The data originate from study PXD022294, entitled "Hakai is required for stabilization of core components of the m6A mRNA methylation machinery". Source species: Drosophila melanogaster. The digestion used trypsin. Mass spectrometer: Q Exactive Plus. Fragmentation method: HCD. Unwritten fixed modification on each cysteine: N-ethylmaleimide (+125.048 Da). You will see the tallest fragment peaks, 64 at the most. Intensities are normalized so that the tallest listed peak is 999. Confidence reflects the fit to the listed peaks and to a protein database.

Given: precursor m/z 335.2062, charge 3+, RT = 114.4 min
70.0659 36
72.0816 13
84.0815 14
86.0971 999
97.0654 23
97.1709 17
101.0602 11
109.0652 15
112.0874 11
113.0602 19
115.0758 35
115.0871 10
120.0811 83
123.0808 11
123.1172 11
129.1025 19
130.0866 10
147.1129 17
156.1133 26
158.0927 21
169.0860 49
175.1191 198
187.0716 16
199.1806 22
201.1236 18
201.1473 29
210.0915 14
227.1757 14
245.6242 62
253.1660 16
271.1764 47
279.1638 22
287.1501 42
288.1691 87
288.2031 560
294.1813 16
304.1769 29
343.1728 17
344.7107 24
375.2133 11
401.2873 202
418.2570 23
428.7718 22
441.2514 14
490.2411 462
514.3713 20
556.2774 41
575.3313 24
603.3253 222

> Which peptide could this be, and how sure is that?
FRADLILR
Posterior probability: 99%

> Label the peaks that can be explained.
175.12 is y1 +R, 288.20 is y2 +L, 401.29 is y3 +I, 201.15 is y3++, 514.37 is y4 +L, 428.77 is y7++ +RAD, 304.18 is b2 +FR, 375.21 is b3 +A, 490.24 is b4 +D, 245.62 is b4++, 603.33 is b5 +L, 158.09 is y1-NH3, 271.18 is y2-NH3, 287.15 is b2-NH3, 575.33 is a5, 187.07 is int. AD, 199.18 is int. LI-CO, 227.18 is int. LI, 343.17 is int. RAD, 86.10 is immonium L/I, 112.09 is immonium R-NH3, 120.08 is immonium F

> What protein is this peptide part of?
Trio (trio, Q7KY09), residues 775 to 782; it is shared, with other genes numbering 1.

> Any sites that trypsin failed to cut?
1 (after R2).

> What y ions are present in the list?
y1, y2, y3, y4 and y7.

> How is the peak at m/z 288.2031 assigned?
The identity of the m/z 288.2031 peak is y2: the last 2 residues (LR), charge 1+.